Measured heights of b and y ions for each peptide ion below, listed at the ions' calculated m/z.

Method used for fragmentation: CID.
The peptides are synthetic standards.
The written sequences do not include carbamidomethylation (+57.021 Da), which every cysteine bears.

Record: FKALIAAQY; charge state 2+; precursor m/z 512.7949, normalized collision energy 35
182.081 14 y1
276.171 9 b2
310.140 22 y2
347.208 2 b3
358.229 4 b7²⁺
381.177 12 y3
422.258 21 b8²⁺
439.261 1 y8²⁺
452.214 60 y4
460.292 23 b4
565.298 24 y5
573.376 100 b5
644.413 23 b6
678.382 2 y6
715.450 27 b7
749.419 11 y7
843.509 37 b8

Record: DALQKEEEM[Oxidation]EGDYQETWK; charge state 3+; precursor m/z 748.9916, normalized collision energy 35
282.145 2 y4²⁺
300.155 20 b3
333.192 22 y2
346.174 2 y5²⁺
427.706 9 y6²⁺
428.214 21 b4
434.240 26 y3
472.222 2 b8²⁺
485.219 4 y7²⁺
513.730 11 y8²⁺
545.740 21 b9²⁺
556.309 8 b5
563.282 51 y4
578.251 18 y9²⁺
610.261 63 b10²⁺
638.772 49 b11²⁺
651.769 39 y10²⁺
685.352 14 b6
691.341 67 y5
696.285 100 b12²⁺
716.290 22 y11²⁺
777.817 40 b13²⁺
780.812 4 y12²⁺
814.394 30 b7
841.846 39 b14²⁺
845.333 9 y13²⁺
854.404 69 y6
906.367 36 b15²⁺
909.380 65 y14²⁺
943.437 34 b8
956.891 49 b16²⁺
969.431 52 y7
973.410 81 y15²⁺
1026.453 83 y8
1029.952 46 y16²⁺
1049.931 38 b17²⁺
1065.470 2 y17²⁺
1090.472 14 b9
1155.495 26 y9
1219.515 9 b10
1276.536 3 b11
1391.563 10 b12
1554.626 2 b13

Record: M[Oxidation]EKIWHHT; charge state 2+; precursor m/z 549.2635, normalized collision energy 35
257.124 15 y2
277.085 5 b2
347.177 4 y5²⁺
394.183 6 y3
405.180 5 b3
411.224 5 y6²⁺
421.205 3 b6²⁺
475.746 32 y7²⁺
489.734 100 b7²⁺
518.264 49 b4
580.263 10 y4
693.347 10 y5
704.344 6 b5
821.442 7 y6
841.403 34 b6

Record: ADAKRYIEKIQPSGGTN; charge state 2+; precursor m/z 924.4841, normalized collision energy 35
435.183 2 y5
515.762 3 y10²⁺
532.236 31 y6
542.305 2 b5
658.870 5 b11²⁺
660.295 11 y7
705.368 3 b6
731.886 1 y13²⁺
750.912 3 b13²⁺
773.379 4 y8
779.423 4 b14²⁺
795.934 5 y14²⁺
807.934 6 b15²⁺
818.452 9 b7
831.452 100 y15²⁺
858.457 23 b16²⁺
901.474 10 y9
947.495 16 b8
1030.516 5 y10
1075.589 12 b9
1143.600 2 y11
1188.674 31 b10
1306.664 3 y12
1316.732 56 b11
1462.765 1 y13

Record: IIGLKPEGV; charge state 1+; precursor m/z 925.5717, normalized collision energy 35
284.197 71 b3
397.281 100 b4
401.203 36 y4
525.376 74 b5
529.298 57 y5
622.429 8 b6
642.382 11 y6
699.404 67 y7
751.471 63 b7
808.493 39 b8
812.488 8 y8

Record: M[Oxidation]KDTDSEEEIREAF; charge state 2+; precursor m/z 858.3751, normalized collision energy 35
276.138 6 b2
391.165 9 b3
492.212 6 b4
522.267 48 y4
607.239 28 b5
612.773 3 y10²⁺
635.351 36 y5
663.296 4 y11²⁺
675.796 12 b11²⁺
694.271 10 b6
740.317 27 b12²⁺
764.394 34 y6
775.836 73 b13²⁺
784.857 25 y13²⁺
823.314 19 b7
893.436 33 y7
952.356 12 b8
1022.479 15 y8
1081.399 18 b9
1109.511 100 y9
1194.483 21 b10
1224.538 27 y10
1325.586 36 y11
1350.584 3 b11
1440.613 46 y12
1550.664 1 b13

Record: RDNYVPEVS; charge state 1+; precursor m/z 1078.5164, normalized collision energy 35
386.178 3 b3
431.214 5 y4
549.242 7 b4
648.310 23 b5
745.363 3 b6
874.405 100 b7
973.474 61 b8